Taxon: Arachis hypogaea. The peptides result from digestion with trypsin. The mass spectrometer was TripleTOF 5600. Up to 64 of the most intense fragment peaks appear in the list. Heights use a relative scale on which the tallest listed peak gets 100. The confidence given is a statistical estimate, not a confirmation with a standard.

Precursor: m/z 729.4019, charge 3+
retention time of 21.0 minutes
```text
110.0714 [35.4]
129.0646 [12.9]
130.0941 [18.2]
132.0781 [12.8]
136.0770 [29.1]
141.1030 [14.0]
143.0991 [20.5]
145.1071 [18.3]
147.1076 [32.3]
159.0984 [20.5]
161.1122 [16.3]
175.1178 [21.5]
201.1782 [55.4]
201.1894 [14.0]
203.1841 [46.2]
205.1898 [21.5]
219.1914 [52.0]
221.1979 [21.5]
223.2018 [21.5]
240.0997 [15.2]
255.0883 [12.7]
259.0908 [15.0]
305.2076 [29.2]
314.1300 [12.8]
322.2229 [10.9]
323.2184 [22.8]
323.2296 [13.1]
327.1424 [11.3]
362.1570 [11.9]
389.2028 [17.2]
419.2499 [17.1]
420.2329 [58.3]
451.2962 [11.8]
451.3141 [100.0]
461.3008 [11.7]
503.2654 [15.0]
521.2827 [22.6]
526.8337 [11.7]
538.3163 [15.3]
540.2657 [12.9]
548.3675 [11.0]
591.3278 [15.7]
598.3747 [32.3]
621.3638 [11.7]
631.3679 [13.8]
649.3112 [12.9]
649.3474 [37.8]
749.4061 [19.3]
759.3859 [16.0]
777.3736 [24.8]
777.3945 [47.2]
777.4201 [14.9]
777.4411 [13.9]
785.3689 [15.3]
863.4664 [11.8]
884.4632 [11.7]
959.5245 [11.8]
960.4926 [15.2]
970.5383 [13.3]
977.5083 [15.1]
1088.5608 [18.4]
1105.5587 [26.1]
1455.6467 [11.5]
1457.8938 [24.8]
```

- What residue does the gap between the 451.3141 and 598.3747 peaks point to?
  Peak-to-peak difference 147.0606; matches phenylalanine (F), residue mass 147.0684.

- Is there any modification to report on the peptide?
  Yes, list an iTRAQ 8-plex tag on the N-terminus and an iTRAQ 8-plex tag on K13.

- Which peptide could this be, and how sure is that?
  - (+304.21)-DTQQLSQIQNQFK(+304.21) (prob. 0.99)

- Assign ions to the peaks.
  305.2076 intact tag, 420.2329 b(1), 451.3141 y(1), 503.2654 b(2)-H2O, 521.2827 b(2), 598.3747 y(2), 649.3474 b(3), 759.3859 b(4)-H2O, 777.3945 b(4), 960.4926 b(6)-NH3, 977.5083 b(6), 1088.5608 b(7)-NH3, 1105.5587 b(7)

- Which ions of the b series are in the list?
  b1, b2, b3, b4, b6 and b7.

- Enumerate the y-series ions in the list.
  y1 and y2.